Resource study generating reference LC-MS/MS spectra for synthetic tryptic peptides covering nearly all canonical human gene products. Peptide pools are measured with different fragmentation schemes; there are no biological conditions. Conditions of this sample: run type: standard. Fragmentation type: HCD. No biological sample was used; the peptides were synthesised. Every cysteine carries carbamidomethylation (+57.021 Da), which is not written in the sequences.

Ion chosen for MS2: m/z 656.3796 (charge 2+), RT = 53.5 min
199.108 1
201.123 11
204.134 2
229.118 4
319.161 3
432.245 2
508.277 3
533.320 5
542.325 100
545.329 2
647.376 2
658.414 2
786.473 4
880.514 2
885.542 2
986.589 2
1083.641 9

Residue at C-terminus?
Lysine, i.e. K.

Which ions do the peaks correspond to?
199.108	PT internal
201.123	a2
204.134	y2
229.118	b2
319.161	y3
432.245	y4
508.277	b5-18
533.320	y10-18^2+
542.325	y10^2+
545.329	y5
647.376	p-18^2+
658.414	y6
786.473	y7
880.514	b8
885.542	y8
986.589	y9
1083.641	y10

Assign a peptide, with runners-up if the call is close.
DLPTVQLLIDGK
Chance of being right: 99%

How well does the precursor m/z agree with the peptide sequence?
+0.1 ppm, based on a calculated m/z of 656.3796.

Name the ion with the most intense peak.
m/z 542.325 is assigned as y10^2+, that is, the last 10 residues (PTVQLLIDGK), charge 2+.

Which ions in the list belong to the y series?
y2, y3, y4, y5, y6, y7, y8, y9 and y10.

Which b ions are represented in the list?
b2 and b8.